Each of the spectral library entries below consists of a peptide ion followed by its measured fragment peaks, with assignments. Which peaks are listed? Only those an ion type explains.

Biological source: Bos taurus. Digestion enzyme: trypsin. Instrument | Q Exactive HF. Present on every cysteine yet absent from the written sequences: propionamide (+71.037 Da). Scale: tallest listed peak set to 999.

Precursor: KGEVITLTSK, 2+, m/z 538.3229
[
84.045 [93] <Imm-E-H2O>
84.081 [999] <Imm-K-NH3>
86.097 [995] <Imm-L/I>
101.108 [120] <a1+>
102.055 [74] <Imm-E>
129.102 [894] <y1-H2O+>
130.086 [234] <y1-NH3+>
147.113 [411] <y1+>
169.097 [120] <b2-NH3+>
186.124 [70] <b2+>
216.134 [85] <y2-H2O+>
234.144 [262] <y2+>
268.127 [66] <internal GEV-H2O>
286.137 [68] <internal GEV>
335.192 [122] <y3+>
414.229 [96] <b4+>
529.315 [122] <precursor-H2O++>
529.813 [330] <precursor-NH3++>
549.324 [121] <y5+>
662.402 [123] <y6+>
761.482 [67] <y7+>
890.517 [68] <y8+>
947.535 [334] <y9+>
]
How sure: confident, 99%

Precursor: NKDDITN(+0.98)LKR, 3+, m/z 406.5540
[
86.097 [999] <Imm-L/I>
88.039 [150] <Imm-D>
112.087 [102] <Imm-R-NH3>
158.092 [70] <y1-NH3+>
175.119 [656] <y1+>
208.652 [508] <y3++>
226.119 [104] <b2-NH3+>
303.213 [112] <y2+>
316.688 [120] <y5++>
416.297 [200] <y3+>
473.199 [131] <b4+>
488.258 [75] <y8++>
531.324 [310] <y4+>
552.303 [58] <y9++>
586.282 [102] <b5+>
615.347 [64] <y5-NH3+>
632.368 [194] <y5+>
]
How sure: confident, 99%

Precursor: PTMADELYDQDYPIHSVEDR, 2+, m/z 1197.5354
[
175.119 [309] <y1+>
199.110 [120] <b2+>
290.147 [117] <y2+>
401.184 [115] <b4+>
419.188 [148] <y3+>
516.211 [289] <b5+>
605.285 [556] <y5+>
627.245 [130] <b6-H2O+>
645.257 [268] <b6+>
730.344 [132] <a7+>
740.328 [162] <b7-H2O+>
742.343 [413] <y6+>
758.341 [147] <b7+>
855.430 [105] <y7+>
952.484 [999] <y8+>
1036.424 [219] <b9+>
1098.488 [151] <y18++>
1115.546 [605] <y9+>
1148.991 [129] <y19++>
1188.535 [207] <precursor-H2O++>
1189.022 [176] <precursor-NH3++>
1230.572 [161] <y10+>
1279.521 [227] <b11+>
1341.602 [143] <y11-NH3+>
1358.625 [357] <y11+>
1473.655 [428] <y12+>
1636.728 [522] <y13+>
1749.782 [168] <y14+>
1789.783 [133] <b15+>
2219.922 [138] <b19+>
]
How sure: confident, 99%